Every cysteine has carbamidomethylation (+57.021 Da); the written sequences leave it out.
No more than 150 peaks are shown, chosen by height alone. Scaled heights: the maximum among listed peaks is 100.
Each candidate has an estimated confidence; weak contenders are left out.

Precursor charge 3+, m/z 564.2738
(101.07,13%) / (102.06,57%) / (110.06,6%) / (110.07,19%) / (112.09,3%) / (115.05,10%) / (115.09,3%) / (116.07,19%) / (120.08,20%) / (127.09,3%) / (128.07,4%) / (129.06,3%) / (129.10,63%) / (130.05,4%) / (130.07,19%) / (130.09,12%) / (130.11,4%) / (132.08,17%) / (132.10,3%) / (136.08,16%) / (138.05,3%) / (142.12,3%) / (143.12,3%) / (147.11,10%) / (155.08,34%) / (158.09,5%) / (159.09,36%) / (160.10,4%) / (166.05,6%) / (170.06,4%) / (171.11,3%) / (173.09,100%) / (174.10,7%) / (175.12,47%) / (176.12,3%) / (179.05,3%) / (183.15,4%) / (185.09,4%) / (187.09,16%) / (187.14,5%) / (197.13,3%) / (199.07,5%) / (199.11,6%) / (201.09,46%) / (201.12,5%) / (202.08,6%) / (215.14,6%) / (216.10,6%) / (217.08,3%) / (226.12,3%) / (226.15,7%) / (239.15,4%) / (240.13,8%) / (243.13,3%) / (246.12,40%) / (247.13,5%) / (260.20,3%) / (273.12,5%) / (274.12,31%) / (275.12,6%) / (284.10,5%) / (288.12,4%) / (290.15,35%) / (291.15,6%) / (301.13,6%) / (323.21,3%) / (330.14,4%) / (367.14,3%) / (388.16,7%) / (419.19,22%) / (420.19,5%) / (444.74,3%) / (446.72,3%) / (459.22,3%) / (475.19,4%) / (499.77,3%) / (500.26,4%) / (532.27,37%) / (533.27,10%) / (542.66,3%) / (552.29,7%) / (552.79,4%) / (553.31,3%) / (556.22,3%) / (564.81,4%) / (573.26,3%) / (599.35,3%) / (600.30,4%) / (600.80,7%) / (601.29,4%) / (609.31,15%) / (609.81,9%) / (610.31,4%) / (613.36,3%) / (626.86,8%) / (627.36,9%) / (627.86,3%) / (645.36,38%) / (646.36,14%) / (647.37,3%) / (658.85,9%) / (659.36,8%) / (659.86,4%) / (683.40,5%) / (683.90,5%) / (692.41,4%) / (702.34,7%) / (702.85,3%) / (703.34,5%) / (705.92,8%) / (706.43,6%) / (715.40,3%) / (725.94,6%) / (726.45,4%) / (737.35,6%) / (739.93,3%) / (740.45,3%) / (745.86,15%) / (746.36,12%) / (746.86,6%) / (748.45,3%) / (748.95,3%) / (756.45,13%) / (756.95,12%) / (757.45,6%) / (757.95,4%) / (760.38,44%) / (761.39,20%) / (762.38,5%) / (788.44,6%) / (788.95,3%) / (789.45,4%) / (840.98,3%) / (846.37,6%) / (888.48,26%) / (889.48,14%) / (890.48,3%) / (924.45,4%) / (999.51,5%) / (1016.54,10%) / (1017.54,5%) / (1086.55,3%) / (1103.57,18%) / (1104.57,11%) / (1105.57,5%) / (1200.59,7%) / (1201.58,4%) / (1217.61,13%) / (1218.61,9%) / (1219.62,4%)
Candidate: AESWNSQKDILEDR
Chance of being right: 99%
Molecular formula: C71H111N21O27
Calculated monoisotopic mass: 1689.7958 Da
Precursor mass error: +2.2 ppm
Observed mass: 1689.800 Da
Fragment annotation:
a2 173.09
E immonium 102.06
y1 175.12
b2 201.09
y6 760.38
internal SW-CO 246.12
y5 645.36
y4 532.27
W immonium 159.09
y2 290.15
internal SW 274.12
y7 888.48
y3 419.19
y6 isotope 761.39
y9 1103.57
y10^2+ 609.31
y12^2+ 745.86
y7 isotope 889.48
y5 isotope 646.36
Q immonium 101.07
y10 1217.61
y12^2+ isotope 746.36
y9 isotope 1104.57
y8 1016.54
y4 isotope 533.27
y10 isotope 1218.61
y10^2+ isotope 609.81
a2 isotope 174.10
y10-NH3 1200.59
y10-NH3^2+ 600.80
y9^2+ 552.29
internal SWN 388.16
internal SQ 216.10
y12^2+ 2nd isotope 746.86
y2 isotope 291.15
y12-NH3^2+ 737.35
internal LE-CO 215.14
internal SW isotope 275.12
internal WN 301.13
y1-NH3 158.09
y9 2nd isotope 1105.57
y8 isotope 1017.54
internal ES-H2O 199.07
y8-NH3 999.51
y2-NH3 273.12
y3 isotope 420.19
internal SW-CO isotope 247.13
y10-H2O^2+ 600.30
y10-NH3^2+ isotope 601.29
y8-NH3^2+ 500.26
y10 2nd isotope 1219.62
b3 288.12
y10^2+ 2nd isotope 610.31
W immonium isotope 160.10
internal NSQ 330.14
y9^2+ isotope 552.79
internal SWNS 475.19
y5 2nd isotope 647.37
y1 isotope 176.12
y8-H2O^2+ 499.77
R-NH3 immonium 112.09
internal ES 217.08
internal SQKD 459.22
y7^2+ 444.74
y9-NH3 1086.55
internal LE 243.13

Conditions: Taxon: Homo sapiens. Sample conditions: strain: EBV-transformed B-lymphoblastoid cell line; material: cells; medium: RPMI with 10% fetal calf serum; extract: HLA-DQ bound peptides, anti-DQ affinity purification and acid elution; method: nano-LC C18, Q Exactive data-dependent acquisition, positive mode. Peptides were fragmented with HCD.